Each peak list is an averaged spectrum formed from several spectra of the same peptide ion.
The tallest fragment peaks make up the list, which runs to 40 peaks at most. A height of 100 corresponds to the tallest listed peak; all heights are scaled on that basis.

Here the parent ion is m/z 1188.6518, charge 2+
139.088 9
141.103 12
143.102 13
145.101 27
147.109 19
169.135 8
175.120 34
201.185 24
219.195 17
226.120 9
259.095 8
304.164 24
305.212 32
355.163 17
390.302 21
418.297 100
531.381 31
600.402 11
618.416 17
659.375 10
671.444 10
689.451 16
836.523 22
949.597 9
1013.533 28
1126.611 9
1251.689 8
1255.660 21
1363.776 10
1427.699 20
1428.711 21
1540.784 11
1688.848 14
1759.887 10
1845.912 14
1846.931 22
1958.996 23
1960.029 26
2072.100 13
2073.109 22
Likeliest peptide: [iTRAQ8plex]-ILSAFIGDEIPQEILEER [0.99]
PTMs: an iTRAQ 8-plex tag on the N-terminus
Elemental formula: C100[13C]7H174N25[15N]O34
Explained intensity: 77%
Cleavages seen: 12 of 17
Protein's organism: Escherichia coli
Assignments: 175.120 [y1], 226.120 [internal PQ], 259.095 [internal EE], 304.164 [y2], 305.212 [intact tag], 355.163 [internal PQE], 390.302 [a1], 418.297 [b1], 531.381 [b2], 600.402 [b3-H2O], 618.416 [b3], 659.375 [y5], 671.444 [b4-H2O], 689.451 [b4], 836.523 [b5], 949.597 [b6], 1013.533 [y8], 1126.611 [y9], 1255.660 [y10], 1363.776 [b10], 1427.699 [y12], 1428.711 [y12 isotope], 1540.784 [y13], 1845.912 [y16], 1846.931 [y16 isotope], 1958.996 [y17], 1960.029 [y17 isotope], 2073.109 [b16]

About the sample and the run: In terms of species, the sample is from Escherichia coli. Fragmented using HCD.